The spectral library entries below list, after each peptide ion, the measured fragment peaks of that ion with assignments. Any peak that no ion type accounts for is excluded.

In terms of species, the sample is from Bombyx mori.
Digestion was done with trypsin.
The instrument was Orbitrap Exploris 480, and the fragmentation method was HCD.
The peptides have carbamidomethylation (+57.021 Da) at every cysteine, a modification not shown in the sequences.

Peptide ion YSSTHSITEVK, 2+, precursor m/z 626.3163
130.087 | 60 y1-NH3 / 136.076 | 100 imm(Y) / 147.113 | 93 y1 / 201.123 | 12 int SI
223.108 | 29 a2 / 233.092 | 11 b2-H2O / 246.182 | 45 y2 / 251.104 | 13 b2
407.226 | 12 y7^2 / 476.276 | 12 y4 / 501.266 | 11 y9^2 / 544.784 | 26 y10^2
617.318 | 18 p-H2O^2 / 617.802 | 17 p-NH3^2 / 663.274 | 17 b6 / 676.390 | 31 y6
758.348 | 11 b7-H2O / 813.450 | 21 y7 / 914.486 | 11 y8 / 988.437 | 15 b9-H2O
1001.531 | 18 y9 / 1006.454 | 20 b9 / 1088.549 | 14 y10 / 1105.506 | 17 b10
Confidence: 99%